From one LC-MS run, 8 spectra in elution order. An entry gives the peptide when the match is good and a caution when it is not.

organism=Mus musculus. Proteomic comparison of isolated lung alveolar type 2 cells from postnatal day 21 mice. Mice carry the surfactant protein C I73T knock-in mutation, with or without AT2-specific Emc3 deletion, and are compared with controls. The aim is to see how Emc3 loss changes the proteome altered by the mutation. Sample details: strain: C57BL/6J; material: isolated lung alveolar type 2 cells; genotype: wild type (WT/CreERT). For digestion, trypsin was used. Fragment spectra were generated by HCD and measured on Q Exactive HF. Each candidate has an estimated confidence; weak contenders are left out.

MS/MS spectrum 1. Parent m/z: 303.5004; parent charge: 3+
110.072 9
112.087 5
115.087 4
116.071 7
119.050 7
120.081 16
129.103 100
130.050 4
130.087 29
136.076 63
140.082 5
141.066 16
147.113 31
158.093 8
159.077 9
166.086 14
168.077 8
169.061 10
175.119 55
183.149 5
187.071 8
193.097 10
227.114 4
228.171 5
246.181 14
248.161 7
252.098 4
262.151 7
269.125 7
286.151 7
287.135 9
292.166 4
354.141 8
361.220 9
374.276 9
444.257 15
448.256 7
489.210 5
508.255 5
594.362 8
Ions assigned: 147.113 -> y1 | 246.181 -> y2 | 374.276 -> y3 | 594.362 -> y5 | 129.103 -> y1-H2O | 130.087 -> y1-NH3 | 228.171 -> y2-H2O | 168.077 -> b2-H2O | 169.061 -> b2-NH3 | 354.141 -> b4-H2O | 158.093 -> a2 | 287.135 -> a3 | 448.256 -> int GYKV | 136.076 -> imm(Y)
Peptide candidates: {"QGEGYKVK": "99%"}
Modifications: none
Molecular formula: C40H65N11O13
Share of listed intensity explained: 55%
Cleavages seen: 4 of 7
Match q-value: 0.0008
Precursor neutral mass: 907.479 Da

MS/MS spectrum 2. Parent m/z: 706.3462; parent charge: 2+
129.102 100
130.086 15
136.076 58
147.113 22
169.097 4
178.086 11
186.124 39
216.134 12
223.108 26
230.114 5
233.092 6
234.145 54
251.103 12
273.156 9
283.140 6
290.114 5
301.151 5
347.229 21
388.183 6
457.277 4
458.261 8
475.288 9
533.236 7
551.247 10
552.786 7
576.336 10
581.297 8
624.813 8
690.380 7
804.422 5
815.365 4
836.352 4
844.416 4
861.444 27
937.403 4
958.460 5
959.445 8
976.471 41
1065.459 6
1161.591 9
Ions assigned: 147.113 -> y1 | 234.145 -> y2 | 347.229 -> y3 | 475.288 -> y4 | 576.336 -> y5 | 690.380 -> y6 | 804.422 -> y7 | 861.444 -> y8 | 976.471 -> y9 | 552.786 -> y10(2+) | 1161.591 -> y11 | 581.297 -> y11(2+) | 624.813 -> y12(2+) | 251.103 -> b2 | 551.247 -> b5 | 836.352 -> b8 | 937.403 -> b9 | 1065.459 -> b10 | 533.236 -> b10(2+) | 129.102 -> y1-H2O | 130.086 -> y1-NH3 | 216.134 -> y2-H2O | 457.277 -> y4-H2O | 458.261 -> y4-NH3 | 844.416 -> y8-NH3 | 958.460 -> y9-H2O | 959.445 -> y9-NH3 | 233.092 -> b2-H2O | 290.114 -> b3-H2O | 223.108 -> a2 | 186.124 -> int GK | 230.114 -> int TQ | 273.156 -> int SGK | 301.151 -> int GKD | 388.183 -> int SGKD | 136.076 -> imm(Y)
Peptide candidates: {"YSGKDGNNTQLSK": "99%"}
Modifications: none
Molecular formula: C58H94N18O23
Share of listed intensity explained: 96%
Cleavages seen: 12 of 12
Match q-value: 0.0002
Precursor neutral mass: 1410.678 Da

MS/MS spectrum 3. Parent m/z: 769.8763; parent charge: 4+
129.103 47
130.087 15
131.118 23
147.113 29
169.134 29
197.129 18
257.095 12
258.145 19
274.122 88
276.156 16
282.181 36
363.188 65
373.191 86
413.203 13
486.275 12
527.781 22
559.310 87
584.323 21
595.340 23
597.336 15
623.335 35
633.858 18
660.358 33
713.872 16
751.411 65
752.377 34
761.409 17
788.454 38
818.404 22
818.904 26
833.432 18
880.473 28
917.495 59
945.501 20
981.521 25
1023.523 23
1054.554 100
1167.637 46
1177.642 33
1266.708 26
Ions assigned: 597.336 -> y5 | 751.411 -> y7 | 1023.523 -> y10 | 818.404 -> y15(2+) | 818.904 -> y15(2+) isotope
Peptide candidates: {"AKEVENEQTPVSEPEEEKGSQPGPPVER": "60%"}
Precursor neutral mass: 3075.476 Da

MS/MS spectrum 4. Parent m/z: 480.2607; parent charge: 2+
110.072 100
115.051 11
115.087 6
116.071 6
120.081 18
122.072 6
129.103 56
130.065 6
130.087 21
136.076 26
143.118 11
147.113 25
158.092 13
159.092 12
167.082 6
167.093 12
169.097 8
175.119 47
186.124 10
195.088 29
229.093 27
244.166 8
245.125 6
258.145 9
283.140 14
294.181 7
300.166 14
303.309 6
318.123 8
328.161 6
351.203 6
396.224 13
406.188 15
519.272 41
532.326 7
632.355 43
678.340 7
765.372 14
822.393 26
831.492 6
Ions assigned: 175.119 -> y1 | 406.188 -> y3 | 519.272 -> y4 | 632.355 -> y5 | 115.051 -> b2 | 229.093 -> b3 | 328.161 -> b4 | 158.092 -> y1-NH3 | 318.123 -> y2-NH3 | 300.166 -> a4
Peptide candidates: {"GGNVILAC(+57.02)R": "99%"}
Modifications: carbamidomethylation on C8
Molecular formula: C39H70N14O12S
Share of listed intensity explained: 32%
Cleavages seen: 6 of 8
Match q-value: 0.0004
Precursor neutral mass: 958.507 Da

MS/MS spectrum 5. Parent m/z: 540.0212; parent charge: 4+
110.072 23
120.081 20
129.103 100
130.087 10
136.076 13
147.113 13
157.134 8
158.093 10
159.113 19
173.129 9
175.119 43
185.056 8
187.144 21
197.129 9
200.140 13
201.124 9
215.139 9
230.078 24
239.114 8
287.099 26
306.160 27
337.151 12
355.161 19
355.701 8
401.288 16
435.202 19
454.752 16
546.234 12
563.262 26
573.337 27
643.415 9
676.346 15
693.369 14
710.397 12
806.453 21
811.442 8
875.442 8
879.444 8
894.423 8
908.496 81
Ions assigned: 175.119 -> y1 | 306.160 -> y2 | 435.202 -> y3 | 563.262 -> y4 | 676.346 -> y5 | 875.442 -> y7 | 158.093 -> y1-NH3 | 546.234 -> y4-NH3 | 110.072 -> imm(H)
Peptide candidates: {"KTLEDEAKTHEAQIQEMR": "90%"}
Modifications: none
Molecular formula: C89H149N27O33S
Share of listed intensity explained: 24%
Cleavages seen: 6 of 17
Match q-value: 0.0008
Precursor neutral mass: 2156.056 Da

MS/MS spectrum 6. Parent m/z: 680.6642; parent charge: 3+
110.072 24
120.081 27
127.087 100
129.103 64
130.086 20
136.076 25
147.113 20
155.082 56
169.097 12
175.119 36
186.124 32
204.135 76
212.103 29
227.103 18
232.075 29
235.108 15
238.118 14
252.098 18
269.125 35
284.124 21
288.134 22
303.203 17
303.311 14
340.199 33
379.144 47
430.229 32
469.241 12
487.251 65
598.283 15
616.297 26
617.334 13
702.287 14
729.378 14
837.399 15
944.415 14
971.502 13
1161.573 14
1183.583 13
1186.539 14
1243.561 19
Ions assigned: 147.113 -> y1 | 204.135 -> y2 | 430.229 -> y4 | 487.251 -> y5 | 616.297 -> y6 | 729.378 -> y7 | 971.502 -> y9 | 1183.583 -> y11 | 155.082 -> b2 | 269.125 -> b3 | 129.103 -> y1-H2O | 130.086 -> y1-NH3 | 186.124 -> y2-H2O | 469.241 -> y5-H2O | 598.283 -> y6-H2O | 252.098 -> b3-NH3 | 127.087 -> a2 | 212.103 -> int PN | 227.103 -> int PE | 284.124 -> int EGP
Peptide candidates: {"GPNVDMSRPDIEIEGPEGK": "99%"}
Modifications: none
Molecular formula: C85H138N24O32S
Share of listed intensity explained: 62%
Cleavages seen: 10 of 18
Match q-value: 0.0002
Precursor neutral mass: 2038.971 Da

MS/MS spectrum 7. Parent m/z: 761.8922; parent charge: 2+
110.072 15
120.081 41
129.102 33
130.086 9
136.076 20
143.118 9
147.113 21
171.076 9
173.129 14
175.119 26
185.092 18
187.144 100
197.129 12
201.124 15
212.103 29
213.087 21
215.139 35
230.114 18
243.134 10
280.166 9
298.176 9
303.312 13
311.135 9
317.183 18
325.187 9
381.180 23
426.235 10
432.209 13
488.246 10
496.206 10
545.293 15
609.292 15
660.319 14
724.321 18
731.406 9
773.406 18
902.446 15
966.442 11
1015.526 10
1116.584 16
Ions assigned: 147.113 -> y1 | 381.180 -> y3 | 496.206 -> y4 | 609.292 -> y5 | 724.321 -> y6 | 966.442 -> y8 | 215.139 -> b2 | 129.102 -> y1-H2O | 130.086 -> y1-NH3 | 317.183 -> y3-CH4SO | 432.209 -> y4-CH4SO | 545.293 -> y5-CH4SO | 660.319 -> y6-CH4SO | 773.406 -> y7-CH4SO | 902.446 -> y8-CH4SO | 1015.526 -> y9-CH4SO | 1116.584 -> y10-CH4SO | 197.129 -> b2-H2O | 325.187 -> b3-H2O | 426.235 -> b4-H2O | 187.144 -> a2
Peptide candidates: {"TLQTLEIDLDSM(+15.99)K": "99%"}
Modifications: oxidation on M12
Molecular formula: C64H111N15O25S
Share of listed intensity explained: 58%
Cleavages seen: 7 of 12
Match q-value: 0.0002
Precursor neutral mass: 1521.770 Da

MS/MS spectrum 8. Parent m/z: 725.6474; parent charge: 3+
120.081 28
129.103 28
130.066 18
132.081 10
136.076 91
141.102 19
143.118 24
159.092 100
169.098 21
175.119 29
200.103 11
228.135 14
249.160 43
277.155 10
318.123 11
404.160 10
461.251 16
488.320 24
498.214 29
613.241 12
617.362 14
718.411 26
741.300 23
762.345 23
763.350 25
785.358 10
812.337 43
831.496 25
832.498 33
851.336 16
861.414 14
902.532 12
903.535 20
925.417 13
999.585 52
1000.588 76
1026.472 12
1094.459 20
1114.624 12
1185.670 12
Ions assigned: 175.119 -> y1 | 498.214 -> y3 | 613.241 -> y4 | 741.300 -> y5 | 812.337 -> y6 | 925.417 -> y7 | 1026.472 -> y8 | 277.155 -> b2 | 318.123 -> y2-NH3 | 249.160 -> a2 | 120.081 -> imm(F) | 136.076 -> imm(Y)
Peptide candidates: {"YIFEGSC(+57.02)EYTLAQDYC(+57.02)R": "99%"}
Modifications: carbamidomethylation on C7 and carbamidomethylation on C16
Molecular formula: C95H135N23O32S2
Share of listed intensity explained: 33%
Cleavages seen: 8 of 16
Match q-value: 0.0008
Precursor neutral mass: 2173.920 Da